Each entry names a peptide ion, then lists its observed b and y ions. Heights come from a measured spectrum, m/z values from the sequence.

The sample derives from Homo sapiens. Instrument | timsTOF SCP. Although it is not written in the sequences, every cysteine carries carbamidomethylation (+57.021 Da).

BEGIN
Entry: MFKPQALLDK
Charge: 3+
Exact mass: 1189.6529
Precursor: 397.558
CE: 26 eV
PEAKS
262.140|0.652 (y2)
352.183|1.000 (b6++)
375.224|0.936 (y3)
392.732|0.730 (y7++)
456.779|0.787 (y8++)
488.308|0.695 (y4)
559.345|0.830 (y5)
632.323|0.411 (b5)
687.404|0.624 (y6)
703.360|0.652 (b6)
784.456|0.589 (y7)
END

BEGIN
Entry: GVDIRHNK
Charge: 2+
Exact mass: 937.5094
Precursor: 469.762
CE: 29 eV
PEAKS
272.124|0.584 (b3)
398.215|0.650 (y3)
541.309|0.572 (b5)
554.316|0.355 (y4)
667.400|0.416 (y5)
678.368|0.518 (b6)
782.427|1.000 (y6)
792.411|0.319 (b7)
881.495|0.054 (y7)
END

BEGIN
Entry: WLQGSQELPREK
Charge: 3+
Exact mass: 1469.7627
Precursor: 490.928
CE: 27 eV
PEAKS
276.155|0.124 (y2)
300.171|0.159 (b2)
386.222|0.059 (y6++)
428.229|0.138 (b3)
432.257|0.127 (y3)
450.251|0.115 (y7++)
485.251|0.377 (b4)
493.767|0.152 (y8++)
522.278|0.196 (y9++)
529.309|1.000 (y4)
572.283|0.094 (b5)
586.307|0.291 (y10++)
642.393|0.306 (y5)
642.849|0.282 (y11++)
662.836|0.108 (b11++)
700.341|0.154 (b6)
771.436|0.218 (y6)
829.384|0.063 (b7)
899.495|0.151 (y7)
986.527|0.051 (y8)
1043.548|0.152 (y9)
END

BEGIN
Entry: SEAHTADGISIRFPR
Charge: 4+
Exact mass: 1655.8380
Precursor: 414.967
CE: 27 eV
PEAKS
272.172|0.405 (y2)
344.716|0.409 (y5++)
388.232|0.398 (y6++)
419.240|0.331 (y3)
425.178|0.305 (b4)
444.774|0.487 (y7++)
473.285|1.000 (y8++)
530.799|0.505 (y9++)
566.317|0.457 (y10++)
616.841|0.666 (y11++)
1131.627|0.041 (y10)
END

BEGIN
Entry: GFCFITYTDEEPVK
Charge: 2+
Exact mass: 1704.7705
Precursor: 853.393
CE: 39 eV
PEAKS
343.234|0.578 (y3)
365.128|0.727 (b3)
472.277|0.203 (y4)
512.196|1.000 (b4)
601.319|0.367 (y5)
625.280|0.430 (b5)
716.346|0.391 (y6)
726.328|0.469 (b6)
817.394|0.398 (y7)
889.391|0.375 (b7)
980.457|0.688 (y8)
1081.505|0.539 (y9)
1194.589|0.547 (y10)
1341.657|0.461 (y11)
END

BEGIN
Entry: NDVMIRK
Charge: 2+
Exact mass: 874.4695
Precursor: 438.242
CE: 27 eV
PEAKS
230.077|0.596 (b2)
303.214|0.266 (y2)
329.146|0.915 (b3)
416.298|0.542 (y3)
547.338|0.766 (y4)
646.407|1.000 (y5)
761.434|0.755 (y6)
END

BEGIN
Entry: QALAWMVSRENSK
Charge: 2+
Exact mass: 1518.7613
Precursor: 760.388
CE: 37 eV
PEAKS
384.224|1.000 (b4)
570.303|0.156 (b5)
633.331|0.497 (y5)
720.363|0.585 (y6)
819.432|0.435 (y7)
950.472|0.667 (y8)
1136.552|0.395 (y9)
1207.589|0.184 (y10)
END

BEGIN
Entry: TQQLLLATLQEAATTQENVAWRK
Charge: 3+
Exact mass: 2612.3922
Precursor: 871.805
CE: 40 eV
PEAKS
230.114|0.357 (b2)
303.214|0.329 (y2)
358.172|0.719 (b3)
471.256|0.338 (b4)
489.293|0.319 (y3)
560.330|0.395 (y4)
584.340|0.662 (b5)
652.341|0.428 (y11++)
687.860|0.390 (y12++)
697.424|0.281 (b6)
768.461|0.424 (b7)
773.442|0.229 (y6)
816.410|0.386 (y14++)
872.952|0.367 (y15++)
902.484|0.243 (y7)
923.476|0.510 (y16++)
958.995|1.000 (y17++)
982.593|0.043 (b9)
1015.537|0.476 (y18++)
1072.079|0.567 (y19++)
1128.621|0.371 (y20++)
1131.591|0.243 (y9)
1192.650|0.624 (y21++)
1374.712|0.181 (y12)
1503.755|0.124 (y13)
END

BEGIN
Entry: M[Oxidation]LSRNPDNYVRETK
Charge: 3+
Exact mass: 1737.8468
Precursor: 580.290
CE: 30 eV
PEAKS
348.159|0.488 (b3)
618.304|0.512 (b5)
632.373|0.530 (y5)
696.355|0.679 (y11++)
739.871|0.601 (y12++)
796.413|1.000 (y13++)
909.479|0.363 (y7)
END

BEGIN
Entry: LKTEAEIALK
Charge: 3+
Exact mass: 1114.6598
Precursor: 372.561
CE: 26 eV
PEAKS
260.197|0.873 (y2)
331.234|1.000 (y3)
444.318|0.433 (y4)
472.277|0.634 (b4)
543.314|0.522 (b5)
573.361|0.470 (y5)
672.356|0.284 (b6)
773.440|0.784 (y7)
856.477|0.455 (b8)
END

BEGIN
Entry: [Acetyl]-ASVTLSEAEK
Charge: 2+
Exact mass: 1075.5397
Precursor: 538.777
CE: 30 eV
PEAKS
276.155|0.137 (y2)
300.155|0.224 (b3)
347.193|0.204 (y3)
401.203|0.115 (b4)
476.235|0.218 (y4)
563.267|0.290 (y5)
601.319|0.085 (b6)
676.351|0.441 (y6)
777.399|1.000 (y7)
876.467|0.085 (y8)
963.499|0.199 (y9)
END